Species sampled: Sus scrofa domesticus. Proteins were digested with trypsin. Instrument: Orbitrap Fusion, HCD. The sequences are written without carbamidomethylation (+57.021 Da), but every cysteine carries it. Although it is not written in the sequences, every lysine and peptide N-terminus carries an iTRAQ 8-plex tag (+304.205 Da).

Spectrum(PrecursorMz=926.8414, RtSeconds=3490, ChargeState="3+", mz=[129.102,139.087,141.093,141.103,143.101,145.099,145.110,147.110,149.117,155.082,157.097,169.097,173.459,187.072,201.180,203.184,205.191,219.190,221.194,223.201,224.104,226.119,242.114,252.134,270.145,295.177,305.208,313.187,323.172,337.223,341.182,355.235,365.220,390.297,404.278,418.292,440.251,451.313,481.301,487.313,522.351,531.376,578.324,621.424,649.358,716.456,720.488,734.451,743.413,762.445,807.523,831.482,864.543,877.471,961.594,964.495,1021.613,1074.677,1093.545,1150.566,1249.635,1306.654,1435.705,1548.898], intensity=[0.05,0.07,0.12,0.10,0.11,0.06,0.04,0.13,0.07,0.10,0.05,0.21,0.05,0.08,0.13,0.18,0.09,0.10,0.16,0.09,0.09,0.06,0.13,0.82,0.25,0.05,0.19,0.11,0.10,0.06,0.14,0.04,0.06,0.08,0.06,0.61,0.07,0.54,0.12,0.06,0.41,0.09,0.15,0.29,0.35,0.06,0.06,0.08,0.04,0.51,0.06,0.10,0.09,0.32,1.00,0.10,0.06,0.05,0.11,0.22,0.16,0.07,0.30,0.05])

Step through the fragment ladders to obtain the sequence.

The precursor at m/z 926.8414, charge 3+, has a neutral mass of 2777.502 Da.

y ladder (C-terminus first), start = water + proton (19.018):
y1 451.313: +432.295 = K(+304.21)
y2 522.351: +71.038 = A
y3 621.424: +99.073 = V
y4 720.488: +99.064 = V
y5 807.523: +87.035 = S
y6 864.543: +57.020 = G
y7 961.594: +97.051 = P
y8 1074.677: +113.083 = L/I
End of the y ladder to MH+: 1703.83 = a gap that this step does not resolve

b ladder, starting at 1.007 for a proton, read from the N-terminus:
b1 418.292: +417.285 = L/I with the terminal +304.21
b2 578.324: +160.032 = C(+57.02)
b3 649.358: +71.034 = A
b4 762.445: +113.087 = L/I
b5 877.471: +115.026 = a mass that would fit D
b6 964.495: +87.024 = S
b7 1093.545: +129.050 = E
b8 1150.566: +57.021 = G
b9 1249.635: +99.069 = V
b10 1306.654: +57.019 = G
b11 1435.705: +129.051 = E

Between the cleavages of b 1435.705 and y 1074.677, by the precursor mass: 269.13 = a gap that this step does not resolve

Sequence with mass gaps: LCAL<gap 115.026>SEGVGE<gap 269.13>LPGSVVAK. L stands for leucine or isoleucine, which have the same mass.

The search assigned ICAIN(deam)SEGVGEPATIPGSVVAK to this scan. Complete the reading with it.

115.026: N(deam), 115.027 by calculation
269.13: PAT, 269.138 by calculation
Peptide mass: 2777.509 Da (calculated).

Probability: 0.99
Fragment ions:
451.313  y1
522.351  y2
621.424  y3
720.488  y4
807.523  y5
864.543  y6
961.594  y7
481.301  y7(2+)
1074.677  y8
418.292  b1
578.324  b2
649.358  b3
762.445  b4
877.471  b5
964.495  b6
1093.545  b7
1150.566  b8
1249.635  b9
1306.654  b10
1435.705  b11
390.297  a1
734.451  a4
129.102  internal-GV-CO
141.103  internal-PA-CO
155.082  internal-PG
157.097  internal-GV
169.097  internal-PA
187.072  internal-EG
224.104  internal-PGS-H2O
242.114  internal-PGS
252.134  internal-PAT-H2O
270.145  internal-PAT
341.182  internal-PGSV
440.251  internal-PGSVV